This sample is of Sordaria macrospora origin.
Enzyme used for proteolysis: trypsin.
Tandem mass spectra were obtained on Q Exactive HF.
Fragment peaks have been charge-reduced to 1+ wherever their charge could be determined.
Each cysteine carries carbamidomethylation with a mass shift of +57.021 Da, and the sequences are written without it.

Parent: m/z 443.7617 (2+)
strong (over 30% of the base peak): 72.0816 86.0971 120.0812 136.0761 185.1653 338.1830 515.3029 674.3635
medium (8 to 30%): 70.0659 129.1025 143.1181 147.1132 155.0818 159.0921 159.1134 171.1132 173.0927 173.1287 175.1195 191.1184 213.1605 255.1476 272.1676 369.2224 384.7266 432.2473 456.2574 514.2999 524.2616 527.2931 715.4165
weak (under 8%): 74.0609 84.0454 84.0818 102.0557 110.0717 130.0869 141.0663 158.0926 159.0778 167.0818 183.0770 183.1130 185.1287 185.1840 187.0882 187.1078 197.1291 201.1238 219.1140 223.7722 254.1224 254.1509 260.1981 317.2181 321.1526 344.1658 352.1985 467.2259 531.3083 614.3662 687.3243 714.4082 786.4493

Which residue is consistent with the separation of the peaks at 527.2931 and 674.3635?
It works out to 147.0704, which fits phenylalanine (F) (residue mass 147.0684).

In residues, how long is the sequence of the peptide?
Peptide length = 8 residues.

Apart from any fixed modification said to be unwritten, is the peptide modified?
No, none to report.

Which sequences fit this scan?
IVFASPPR
Assignment confidence: 99%

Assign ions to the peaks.
175.1195 (y1) | 369.2224 (y3) | 456.2574 (y4) | 527.2931 (y5) | 674.3635 (y6) | 213.1605 (b2) | 158.0926 (y1-NH3) | 255.1476 (y2-NH3) | 352.1985 (y3-NH3) | 185.1653 (a2) | 141.0663 (AS-H2O internal) | 159.0778 (AS internal) | 191.1184 (FA-CO internal) | 219.1140 (FA internal) | 70.0659 (imm. P) | 72.0816 (imm. V) | 86.0971 (imm. L/I) | 120.0812 (imm. F)

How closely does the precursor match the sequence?
Since the calculated m/z is 443.7609, the error works out to +1.8 ppm.

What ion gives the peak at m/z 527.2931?
Identity of m/z 527.2931: y5 - the last 5 residues (ASPPR), charge 1+.